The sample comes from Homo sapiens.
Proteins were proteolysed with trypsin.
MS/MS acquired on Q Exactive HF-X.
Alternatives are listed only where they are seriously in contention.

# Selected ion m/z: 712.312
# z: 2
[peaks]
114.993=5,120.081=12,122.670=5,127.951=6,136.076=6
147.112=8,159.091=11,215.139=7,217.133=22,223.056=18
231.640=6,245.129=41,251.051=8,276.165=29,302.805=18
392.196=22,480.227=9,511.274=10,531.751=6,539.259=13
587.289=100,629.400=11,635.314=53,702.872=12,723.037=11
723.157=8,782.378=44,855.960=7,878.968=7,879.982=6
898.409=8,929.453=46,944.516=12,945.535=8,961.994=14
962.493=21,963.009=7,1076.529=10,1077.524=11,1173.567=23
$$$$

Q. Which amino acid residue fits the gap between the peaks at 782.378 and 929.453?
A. A difference of 147.075 is observed; it matches phenylalanine (F), residue mass 147.068.

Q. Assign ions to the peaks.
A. imm F = 120.081; int(PF-CO) = 217.133; a2 = 223.056; int(PF) = 245.129; b2 = 251.051; y2 = 276.165; int(PFF) = 392.196; y9^2 = 587.289; y5 = 635.314; y6 = 782.378; y7 = 929.453; y8 = 1076.529; y8 isotope = 1077.524; y9 = 1173.567

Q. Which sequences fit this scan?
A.
#1 TC[Methylthio]PFFFPFDTR (99%)

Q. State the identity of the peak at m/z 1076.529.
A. What appears at m/z 1076.529 is y8, namely the last 8 residues (FFFPFDTR), charge 1+.

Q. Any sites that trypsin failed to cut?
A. No missed sites.